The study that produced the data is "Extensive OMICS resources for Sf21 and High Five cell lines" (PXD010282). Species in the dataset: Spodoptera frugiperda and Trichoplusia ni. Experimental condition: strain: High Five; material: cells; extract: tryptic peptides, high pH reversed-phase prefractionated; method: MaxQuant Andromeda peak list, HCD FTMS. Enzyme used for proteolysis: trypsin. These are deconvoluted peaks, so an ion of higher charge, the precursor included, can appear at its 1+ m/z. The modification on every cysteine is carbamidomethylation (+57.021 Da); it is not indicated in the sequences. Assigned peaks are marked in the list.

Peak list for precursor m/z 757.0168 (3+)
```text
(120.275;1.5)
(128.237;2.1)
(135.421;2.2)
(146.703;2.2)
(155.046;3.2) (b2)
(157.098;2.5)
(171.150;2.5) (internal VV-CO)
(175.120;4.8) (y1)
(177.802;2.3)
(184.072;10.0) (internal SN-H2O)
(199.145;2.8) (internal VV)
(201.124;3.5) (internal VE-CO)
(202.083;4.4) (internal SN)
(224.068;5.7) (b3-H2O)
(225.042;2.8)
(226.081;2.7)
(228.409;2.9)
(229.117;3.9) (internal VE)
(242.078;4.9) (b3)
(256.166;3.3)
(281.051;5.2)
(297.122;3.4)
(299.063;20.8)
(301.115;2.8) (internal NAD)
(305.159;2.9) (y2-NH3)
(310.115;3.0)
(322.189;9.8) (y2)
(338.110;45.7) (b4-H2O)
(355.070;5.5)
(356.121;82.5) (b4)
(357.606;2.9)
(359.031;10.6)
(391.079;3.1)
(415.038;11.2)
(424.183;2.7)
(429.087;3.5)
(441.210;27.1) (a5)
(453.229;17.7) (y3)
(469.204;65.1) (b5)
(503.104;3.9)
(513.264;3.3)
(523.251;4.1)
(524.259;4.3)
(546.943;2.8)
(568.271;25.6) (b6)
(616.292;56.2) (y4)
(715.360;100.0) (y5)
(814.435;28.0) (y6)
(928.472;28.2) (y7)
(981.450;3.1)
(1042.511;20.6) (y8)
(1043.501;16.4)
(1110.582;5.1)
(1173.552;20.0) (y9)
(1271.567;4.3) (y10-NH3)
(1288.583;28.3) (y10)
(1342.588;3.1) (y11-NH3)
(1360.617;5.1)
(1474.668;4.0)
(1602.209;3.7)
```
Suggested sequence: GN(-nh3)SNLVVENADMNNVVYMFR
Probability: 0.70
Observed mass: 2268.029 Da